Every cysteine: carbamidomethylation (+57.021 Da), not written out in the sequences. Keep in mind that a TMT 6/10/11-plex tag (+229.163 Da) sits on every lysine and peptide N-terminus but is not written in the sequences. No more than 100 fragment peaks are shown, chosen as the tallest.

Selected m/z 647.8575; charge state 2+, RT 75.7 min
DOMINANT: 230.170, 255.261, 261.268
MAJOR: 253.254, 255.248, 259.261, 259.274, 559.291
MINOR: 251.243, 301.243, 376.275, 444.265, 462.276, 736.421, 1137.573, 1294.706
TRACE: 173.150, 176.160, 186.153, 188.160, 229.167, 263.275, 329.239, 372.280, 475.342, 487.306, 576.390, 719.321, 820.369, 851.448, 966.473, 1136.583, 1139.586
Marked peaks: 376.275: y1 +K | 475.342: y2 +V | 576.390: y3 +T | 736.421: y4 +C | 851.448: y5 +N[Deamidated] | 966.473: y6 +D | 329.239: b1 +V | 444.265: b2 +D | 559.291: b3 +N[Deamidated] | 719.321: b4 +C | 820.369: b5 +T | 301.243: a1 | 1294.706: parent | 230.170: whole tag
What it could be:
  VDN[Deamidated]CTVK, probability 99%
PTMs: deamidation on N3
Calculated monoisotopic mass: 1293.7004 Da
Explained intensity: 32%
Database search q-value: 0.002

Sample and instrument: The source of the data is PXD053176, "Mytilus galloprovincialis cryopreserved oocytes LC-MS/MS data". The biological material was derived from Mytilus galloprovincialis. Proteins were proteolysed with trypsin. Recorded on LTQ Orbitrap Elite.